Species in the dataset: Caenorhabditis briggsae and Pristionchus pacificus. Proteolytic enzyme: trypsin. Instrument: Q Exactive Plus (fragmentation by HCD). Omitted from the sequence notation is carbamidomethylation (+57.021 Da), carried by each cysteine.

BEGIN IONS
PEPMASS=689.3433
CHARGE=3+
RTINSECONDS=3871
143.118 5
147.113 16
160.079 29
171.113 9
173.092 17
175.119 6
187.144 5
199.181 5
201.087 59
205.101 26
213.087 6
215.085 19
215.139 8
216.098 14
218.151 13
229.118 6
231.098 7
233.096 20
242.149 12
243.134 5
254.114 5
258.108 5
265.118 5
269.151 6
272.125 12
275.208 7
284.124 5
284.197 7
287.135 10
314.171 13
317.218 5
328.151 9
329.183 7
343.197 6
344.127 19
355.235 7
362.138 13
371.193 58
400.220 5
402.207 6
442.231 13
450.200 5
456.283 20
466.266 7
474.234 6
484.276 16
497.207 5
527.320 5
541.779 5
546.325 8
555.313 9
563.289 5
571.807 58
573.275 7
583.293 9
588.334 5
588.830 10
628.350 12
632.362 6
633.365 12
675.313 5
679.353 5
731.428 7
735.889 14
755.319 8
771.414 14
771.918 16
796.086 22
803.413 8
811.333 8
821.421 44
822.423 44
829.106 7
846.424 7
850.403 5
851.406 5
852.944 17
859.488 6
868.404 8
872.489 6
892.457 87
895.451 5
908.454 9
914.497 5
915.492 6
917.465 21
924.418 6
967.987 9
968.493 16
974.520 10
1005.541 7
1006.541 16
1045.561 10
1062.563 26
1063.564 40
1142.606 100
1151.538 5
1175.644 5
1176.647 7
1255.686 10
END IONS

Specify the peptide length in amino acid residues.
Length: 18 residues.

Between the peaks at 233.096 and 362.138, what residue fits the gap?
For a gap of 129.042, the match is glutamate (E), with residue mass 129.043.

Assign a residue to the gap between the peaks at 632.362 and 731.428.
gap=99.066; residue=valine (V); residue mass=99.068

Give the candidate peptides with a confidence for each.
{"MTEYASQLPADQVEDIKK": "99%"}

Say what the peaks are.
147.113 → y1
205.101 → a2
215.085 → b2-H2O
233.096 → b2
275.208 → y2
284.124 → internal PAD
287.135 → internal ASQ
329.183 → internal SQL
344.127 → b3-H2O
362.138 → b3
400.220 → internal ASQL
450.200 → internal YASQ
563.289 → y10-NH3²⁺
571.807 → y10²⁺
628.350 → y11²⁺
632.362 → y5
731.428 → y6
735.889 → y13²⁺
771.414 → y14²⁺
771.918 → y14²⁺ iso1
811.333 → b7
852.944 → y15²⁺
859.488 → y7
908.454 → y16-H2O²⁺
917.465 → y16²⁺
924.418 → b8
967.987 → y17²⁺
968.493 → y17²⁺ iso1
974.520 → y8
1045.561 → y9
1142.606 → y10
1255.686 → y11
Looks chimeric with: AEIGIAMGSGTAVAK/2 at m/z 688.37, with b2 201.087, y2 218.151, b3 314.171, y3 317.218, b4 371.193, b5 484.276, y6 546.325, b6 555.313, y9 821.421, y10 892.457, y11 1005.541, y12 1062.563, y13 1175.644